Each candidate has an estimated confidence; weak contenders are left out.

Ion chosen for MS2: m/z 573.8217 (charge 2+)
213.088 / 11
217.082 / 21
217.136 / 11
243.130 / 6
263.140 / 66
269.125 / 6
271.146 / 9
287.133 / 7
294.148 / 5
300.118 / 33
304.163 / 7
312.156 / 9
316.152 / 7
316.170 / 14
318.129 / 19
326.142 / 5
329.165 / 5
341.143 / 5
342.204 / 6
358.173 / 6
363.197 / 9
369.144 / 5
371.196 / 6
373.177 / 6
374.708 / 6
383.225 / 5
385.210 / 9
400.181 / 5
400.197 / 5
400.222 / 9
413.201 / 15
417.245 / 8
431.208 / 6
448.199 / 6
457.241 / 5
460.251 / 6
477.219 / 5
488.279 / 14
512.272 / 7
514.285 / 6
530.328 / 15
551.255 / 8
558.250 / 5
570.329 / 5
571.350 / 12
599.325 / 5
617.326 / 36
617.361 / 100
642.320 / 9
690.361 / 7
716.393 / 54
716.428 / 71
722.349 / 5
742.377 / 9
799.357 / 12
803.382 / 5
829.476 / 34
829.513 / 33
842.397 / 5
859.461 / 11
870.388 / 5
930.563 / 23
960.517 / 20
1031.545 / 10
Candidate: TDTLVSIIER
Confidence: firm
Mods: none | Calculated mass: 1145.6292 Da | Precursor error: -0.3 ppm | Matched intensity: 41% | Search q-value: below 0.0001
Ion assignments:
213.088 / 11 <none>
217.082 / 21 <b2>
217.136 / 11 <none>
243.130 / 6 <none>
263.140 / 66 <none>
269.125 / 6 <none>
271.146 / 9 <none>
287.133 / 7 <y2-NH3>
294.148 / 5 <none>
300.118 / 33 <b3-H2O>
304.163 / 7 <y2>
312.156 / 9 <none>
316.152 / 7 <none>
316.170 / 14 <none>
318.129 / 19 <b3>
326.142 / 5 <none>
329.165 / 5 <none>
341.143 / 5 <none>
342.204 / 6 <none>
358.173 / 6 <none>
363.197 / 9 <none>
369.144 / 5 <none>
371.196 / 6 <none>
373.177 / 6 <none>
374.708 / 6 <none>
383.225 / 5 <none>
385.210 / 9 <none>
400.181 / 5 <none>
400.197 / 5 <none>
400.222 / 9 <y3-NH3>
413.201 / 15 <b4-H2O>
417.245 / 8 <y3>
431.208 / 6 <b4>
448.199 / 6 <none>
457.241 / 5 <none>
460.251 / 6 <none>
477.219 / 5 <none>
488.279 / 14 <none>
512.272 / 7 <b5-H2O>
514.285 / 6 <none>
530.328 / 15 <y4>
551.255 / 8 <none>
558.250 / 5 <none>
570.329 / 5 <none>
571.350 / 12 <none>
599.325 / 5 <none>
617.326 / 36 <none>
617.361 / 100 <y5>
642.320 / 9 <none>
690.361 / 7 <none>
716.393 / 54 <none>
716.428 / 71 <y6>
722.349 / 5 <none>
742.377 / 9 <none>
799.357 / 12 <none>
803.382 / 5 <none>
829.476 / 34 <none>
829.513 / 33 <y7>
842.397 / 5 <none>
859.461 / 11 <none>
870.388 / 5 <none>
930.563 / 23 <y8>
960.517 / 20 <none>
1031.545 / 10 <none>

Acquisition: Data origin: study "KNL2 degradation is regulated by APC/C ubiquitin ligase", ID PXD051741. Material from Arabidopsis thaliana was analysed. Sample conditions: extract: IgG bead affinity purification, in-gel tryptic digest. Protein cleavage by trypsin. Analysis was carried out on maXis.